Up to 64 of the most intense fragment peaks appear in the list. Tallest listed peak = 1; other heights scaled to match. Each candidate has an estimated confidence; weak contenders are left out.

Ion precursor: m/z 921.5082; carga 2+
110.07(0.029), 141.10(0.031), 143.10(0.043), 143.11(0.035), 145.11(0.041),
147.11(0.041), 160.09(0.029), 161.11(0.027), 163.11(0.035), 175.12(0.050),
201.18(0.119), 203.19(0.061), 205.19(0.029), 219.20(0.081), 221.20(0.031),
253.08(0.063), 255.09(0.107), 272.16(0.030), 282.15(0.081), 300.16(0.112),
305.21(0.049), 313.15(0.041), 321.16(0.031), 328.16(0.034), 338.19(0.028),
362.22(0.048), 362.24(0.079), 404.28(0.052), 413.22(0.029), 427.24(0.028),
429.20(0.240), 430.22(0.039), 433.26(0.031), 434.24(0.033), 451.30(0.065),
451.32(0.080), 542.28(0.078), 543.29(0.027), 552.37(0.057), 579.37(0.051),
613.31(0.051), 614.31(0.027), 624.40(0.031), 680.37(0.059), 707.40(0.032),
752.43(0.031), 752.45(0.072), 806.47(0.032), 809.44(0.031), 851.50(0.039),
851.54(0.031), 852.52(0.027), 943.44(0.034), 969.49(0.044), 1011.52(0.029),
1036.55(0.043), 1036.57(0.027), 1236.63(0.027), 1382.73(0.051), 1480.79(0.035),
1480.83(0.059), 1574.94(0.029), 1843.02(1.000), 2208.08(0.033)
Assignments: 175.12 = y1 +R; 680.37 = y5; 1036.55 = y8 +NIE; 1480.79 = y12; 362.24 = b1 +(itraq8)-G; 707.40 = b4 +PFT; 806.47 = b5 +V; 434.24 = y3-NH3; 305.21 = whole tag
Candidate: (itraq8)-GPFTVNIEQTIYR (prob. 90%)
PTMs: an iTRAQ 8-plex tag on the N-terminus
Formula: C77[13C]7H132N21[15N]O24
Cleavages seen: 5 of 12
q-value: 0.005
Measured neutral mass: 1841.002 Da
Residues whose order the peaks leave open: P2-T4, N6-E8, Q9-Y12

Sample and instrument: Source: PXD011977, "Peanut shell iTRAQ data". In terms of species, the sample is from Arachis hypogaea. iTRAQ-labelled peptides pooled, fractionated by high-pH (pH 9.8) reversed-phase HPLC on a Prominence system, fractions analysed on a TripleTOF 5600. Sample conditions: run type: fraction series; material: shell; extract: high-pH reversed-phase peptide fraction; itraq channels: mixed treatment conditions. Enzyme: trypsin. Instrument | TripleTOF 5600.